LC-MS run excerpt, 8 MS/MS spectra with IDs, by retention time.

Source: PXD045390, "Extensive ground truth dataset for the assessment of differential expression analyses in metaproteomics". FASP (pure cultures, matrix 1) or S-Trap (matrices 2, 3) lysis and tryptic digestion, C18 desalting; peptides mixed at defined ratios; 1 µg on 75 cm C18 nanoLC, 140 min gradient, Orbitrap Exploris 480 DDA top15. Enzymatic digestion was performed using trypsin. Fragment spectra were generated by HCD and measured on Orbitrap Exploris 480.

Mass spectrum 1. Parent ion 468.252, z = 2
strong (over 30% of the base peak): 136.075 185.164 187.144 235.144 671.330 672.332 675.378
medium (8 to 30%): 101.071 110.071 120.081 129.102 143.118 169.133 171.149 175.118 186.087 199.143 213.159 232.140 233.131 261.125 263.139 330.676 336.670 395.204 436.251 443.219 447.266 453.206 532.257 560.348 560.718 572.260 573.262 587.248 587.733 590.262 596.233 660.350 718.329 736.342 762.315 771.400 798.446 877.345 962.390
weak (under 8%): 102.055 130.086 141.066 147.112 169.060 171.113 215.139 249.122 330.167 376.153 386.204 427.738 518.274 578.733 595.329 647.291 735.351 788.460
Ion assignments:
147.112,y1
447.266,y4
560.348,y5
675.378,y6
788.460,y7
261.125,b2
376.153,b3
395.204,b7++
129.102,y1-H2O
130.086,y1-NH3
233.131,a2
436.251,prec-CH4SO++
Rank 1: M[Oxidation]LDLSGRK
Conf.: 0.90
PTMs: oxidation on M1
Chemical formula: C38H70N12O13S
Calculated mass: 934.4906 Da
Order not fixed by the main ion series: S5-R7
Probably mixed in: TLQTDEGAHYDR, 3+, precursor 469.21. Ions: y1 175.118, b2 215.139, y3 453.206, y4 590.262, y6 718.329, y8 962.390

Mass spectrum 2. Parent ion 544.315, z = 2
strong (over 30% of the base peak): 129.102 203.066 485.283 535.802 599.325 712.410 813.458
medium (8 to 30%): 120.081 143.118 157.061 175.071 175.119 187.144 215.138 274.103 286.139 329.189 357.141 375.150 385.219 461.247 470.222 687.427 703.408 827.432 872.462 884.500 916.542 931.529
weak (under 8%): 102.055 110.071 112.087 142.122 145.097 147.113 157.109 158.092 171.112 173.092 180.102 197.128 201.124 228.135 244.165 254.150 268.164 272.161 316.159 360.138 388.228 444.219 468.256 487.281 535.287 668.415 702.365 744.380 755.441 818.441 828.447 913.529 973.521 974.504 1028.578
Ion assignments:
175.119,y1
703.408,y7
818.441,y8
931.529,y9
385.219,b3
668.415,b6
755.441,b7
157.109,y1-H2O
158.092,y1-NH3
316.159,y3-NH3
535.802,prec-NH3++
112.087,Imm-R-NH3
Rank 1: RIDALVSTGR
Conf.: 0.99
PTMs: none
Chemical formula: C45H82N16O15
Calculated mass: 1086.6146 Da
Order not fixed by the main ion series: A4-V6, T8-G9
Probably mixed in: SDATLNPGGVR, 2+, precursor 543.78. Ions: b2 203.066, b3 274.103, b4 375.150, y4 388.228, y5 485.283, y6 599.325, y7 712.410, y8 813.458, y9 884.500

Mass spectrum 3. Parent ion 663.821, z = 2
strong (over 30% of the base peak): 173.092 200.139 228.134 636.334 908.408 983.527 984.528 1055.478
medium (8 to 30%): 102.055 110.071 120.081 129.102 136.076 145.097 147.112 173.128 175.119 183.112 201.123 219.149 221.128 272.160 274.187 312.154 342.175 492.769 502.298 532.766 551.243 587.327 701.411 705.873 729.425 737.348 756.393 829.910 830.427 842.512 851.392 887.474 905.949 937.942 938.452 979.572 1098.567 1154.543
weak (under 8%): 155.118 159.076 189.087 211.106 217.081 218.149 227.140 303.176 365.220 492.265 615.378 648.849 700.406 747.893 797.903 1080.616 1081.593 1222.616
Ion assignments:
147.112,y1
218.149,y2
365.220,y3
737.348,y7
851.392,y8
908.408,y9
1055.478,y10
1154.543,y11
173.092,b2
272.160,b3
129.102,y1-H2O
200.139,y2-H2O
201.123,y2-NH3
145.097,a2
102.055,Imm-E
120.081,Imm-F
Rank 1: TAVFGNGDEAFAK
Conf.: 0.99
PTMs: none
Chemical formula: C59H87N15O20
Calculated mass: 1325.6252 Da
Order not fixed by the main ion series: T1-A2, G7-A10
Probably mixed in: LSEM[Oxidation]TNSETHLNIVEVR, 3+, precursor 663.33. Ions: y1 175.119, y2 274.187, y4 502.298, y5 615.378, y6 729.425, y7 842.512, y8 979.572, y9 1080.616

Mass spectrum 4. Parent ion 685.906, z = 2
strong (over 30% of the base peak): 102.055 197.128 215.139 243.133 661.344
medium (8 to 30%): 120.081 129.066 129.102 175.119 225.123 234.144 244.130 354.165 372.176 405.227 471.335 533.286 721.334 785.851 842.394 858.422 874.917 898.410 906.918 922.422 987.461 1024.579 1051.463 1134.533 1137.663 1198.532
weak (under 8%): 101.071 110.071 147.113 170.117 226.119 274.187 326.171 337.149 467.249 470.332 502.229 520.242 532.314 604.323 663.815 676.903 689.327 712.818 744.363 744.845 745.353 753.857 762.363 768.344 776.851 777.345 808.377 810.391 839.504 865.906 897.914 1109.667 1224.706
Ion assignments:
147.113,y1
234.144,y2
532.314,y6
839.504,b7
1024.579,b10
1137.663,b11
1224.706,b12
129.102,y1-H2O
1109.667,a11
676.903,prec-H2O++
102.055,Imm-E
Rank 1: IRVEELVGGALSK
Conf.: 0.90
PTMs: none
Chemical formula: C60H107N17O19
Calculated mass: 1369.7929 Da
Order not fixed by the main ion series: I1-V7, G8-A10
Probably mixed in: EIELEDKFENM[Oxidation]GAQMVR, 3+, precursor 685.65. Ions: y1 175.119, b2 243.133, y2 274.187, b3 372.176, y3 405.227, y4 533.286, y5 604.323, y6 661.344, y7 808.377, y8 922.422, y9 1051.463, y10 1198.532

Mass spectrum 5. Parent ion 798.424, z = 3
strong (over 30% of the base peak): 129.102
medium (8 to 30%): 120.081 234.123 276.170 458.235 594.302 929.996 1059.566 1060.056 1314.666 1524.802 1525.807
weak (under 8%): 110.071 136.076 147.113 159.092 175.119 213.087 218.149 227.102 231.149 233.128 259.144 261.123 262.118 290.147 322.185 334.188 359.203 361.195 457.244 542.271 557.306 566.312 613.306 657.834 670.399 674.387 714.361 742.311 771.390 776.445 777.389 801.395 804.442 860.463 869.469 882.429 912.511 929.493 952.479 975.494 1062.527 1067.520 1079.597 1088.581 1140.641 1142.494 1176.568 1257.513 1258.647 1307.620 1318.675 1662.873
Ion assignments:
147.113,y1
218.149,y2
674.387,y6
860.463,y7
975.494,y8
1088.581,y9
1314.666,y11
657.834,y11++
1524.802,y13
929.493,y16++
1059.566,y18++
276.170,b2
869.469,b7
1079.597,b9
129.102,y1-H2O
259.144,b2-NH3
334.188,int PVH
457.244,int PYPV
594.302,int PYPVH
110.071,Imm-H
120.081,Imm-F
136.076,Imm-Y
159.092,Imm-W
929.996,y16++ 13C
1525.807,y13 13C
Rank 1: FKPYPVHPLPEIDWSQQIAK
Conf.: 0.99
PTMs: none
Chemical formula: C115H169N27O29
Calculated mass: 2392.2580 Da
Order not fixed by the main ion series: F1-K2, P3-Y4, P5-H7, P8-L9, P10-E11, S15-I18

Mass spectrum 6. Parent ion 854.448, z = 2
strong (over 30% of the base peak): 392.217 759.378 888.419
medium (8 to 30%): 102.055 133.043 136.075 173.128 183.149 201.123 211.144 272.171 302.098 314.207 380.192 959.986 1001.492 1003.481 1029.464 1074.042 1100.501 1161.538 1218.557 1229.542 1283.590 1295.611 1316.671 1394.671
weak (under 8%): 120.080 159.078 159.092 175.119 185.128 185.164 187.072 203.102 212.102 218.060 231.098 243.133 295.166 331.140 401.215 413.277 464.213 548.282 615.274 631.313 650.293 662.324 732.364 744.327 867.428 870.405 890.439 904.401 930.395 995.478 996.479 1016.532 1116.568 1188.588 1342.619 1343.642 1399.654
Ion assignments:
295.166,y2
392.217,y3
995.478,y8
1295.611,y11
1394.671,y12
201.123,b2
314.207,b3
413.277,b4
1316.671,b12
173.128,a2
102.055,Imm-E
136.075,Imm-Y
996.479,y8 13C
Rank 1: SLLVDGKPVYDEPLY
Conf.: 0.90
PTMs: none
Chemical formula: C80H122N16O25
Calculated mass: 1706.8767 Da
Order not fixed by the main ion series: S1-L2, D5-K7, P8-E12, L14-Y15
Probably mixed in: TETQFHADVAELGC[Carbamidomethyl]LEPNFEPR, 3+, precursor 854.06. Ions: y1 175.119, b2 231.098, y2 272.171, y3 401.215, y4 548.282, y5 662.324, b6 744.327, y6 759.378, y7 888.419, b8 930.395, b9 1029.464, b10 1100.501, y9 1161.538, y10 1218.557, b11 1229.542, b12 1342.619, b13 1399.654

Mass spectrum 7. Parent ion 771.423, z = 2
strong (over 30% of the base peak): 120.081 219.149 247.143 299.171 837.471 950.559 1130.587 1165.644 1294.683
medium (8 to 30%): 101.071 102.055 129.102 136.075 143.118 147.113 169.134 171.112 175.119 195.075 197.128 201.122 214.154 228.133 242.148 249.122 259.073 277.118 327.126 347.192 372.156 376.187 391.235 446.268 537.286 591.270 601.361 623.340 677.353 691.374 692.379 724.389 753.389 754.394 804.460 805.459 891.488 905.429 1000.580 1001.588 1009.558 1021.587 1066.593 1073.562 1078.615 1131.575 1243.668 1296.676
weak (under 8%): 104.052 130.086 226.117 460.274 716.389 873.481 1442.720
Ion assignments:
175.119,y1
601.361,y5
716.389,y6
1073.562,y9
537.286,y9++
1130.587,y10
1243.668,y11
171.112,b2
299.171,b3
1009.558,y9-CH4SO
1066.593,y10-CH4SO
143.118,a2
101.071,Imm-Q
102.055,Imm-E
104.052,Imm-M
Rank 1: AVQLGPM[Oxidation]LDAILER
Conf.: 0.95
PTMs: oxidation on M7
Chemical formula: C67H116N18O21S
Calculated mass: 1540.8283 Da
Order not fixed by the main ion series: A1-V2, P6-L8, A10-E13
Probably mixed in: VFESGAILTYLAEK, 2+, precursor 770.92. Ions: y1 147.113, b2 247.143, y3 347.192, b3 376.187, y4 460.274, y5 623.340, y6 724.389, y7 837.471, y8 950.559, y9 1021.587, y10 1078.615, y11 1165.644, y12 1294.683

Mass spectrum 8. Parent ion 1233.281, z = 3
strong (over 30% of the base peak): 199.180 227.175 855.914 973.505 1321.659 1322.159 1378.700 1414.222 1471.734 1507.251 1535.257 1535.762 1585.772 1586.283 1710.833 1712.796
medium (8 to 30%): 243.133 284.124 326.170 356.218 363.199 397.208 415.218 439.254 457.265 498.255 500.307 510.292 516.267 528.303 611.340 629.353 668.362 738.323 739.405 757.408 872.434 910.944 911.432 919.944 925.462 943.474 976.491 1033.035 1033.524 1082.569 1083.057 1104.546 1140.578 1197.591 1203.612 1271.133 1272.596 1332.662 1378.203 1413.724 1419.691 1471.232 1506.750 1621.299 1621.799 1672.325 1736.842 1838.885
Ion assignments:
363.199,y3
973.505,y9
1104.546,y10
1203.612,y11
1332.662,y12
1710.833,y16
855.914,y16++
1838.885,y17
919.944,y17++
976.491,y18++
1033.035,y19++
1082.569,y20++
1197.591,y22++
1271.133,y23++
1321.659,y24++
1378.203,y25++
1413.724,y26++
1471.232,y27++
1506.750,y28++
1535.257,y29++
1585.772,y30++
1621.299,y31++
227.175,b2
356.218,b3
457.265,b4
528.303,b5
629.353,b6
757.408,b8
872.434,b9
943.474,b10
1419.691,b14
910.944,y17-H2O++
911.432,y17-NH3++
439.254,b4-H2O
510.292,b5-H2O
611.340,b6-H2O
668.362,b7-H2O
739.405,b8-H2O
925.462,b10-H2O
199.180,a2
500.307,a5
243.133,int IE
415.218,int IETA
1322.159,y24++ 13C
1378.700,y25++ 13C
1414.222,y26++ 13C
1471.734,y27++ 13C
1507.251,y28++ 13C
1535.762,y29++ 13C
1586.283,y30++ 13C
1621.799,y31++ 13C
Rank 1: IIETATGADALTFDDVLLQPGHSEVMPGQTNISTR
Conf.: 0.99
PTMs: none
Chemical formula: C159H257N43O56S
Calculated mass: 3696.8305 Da
Order not fixed by the main ion series: P20-S23, P27-I32, S33-R35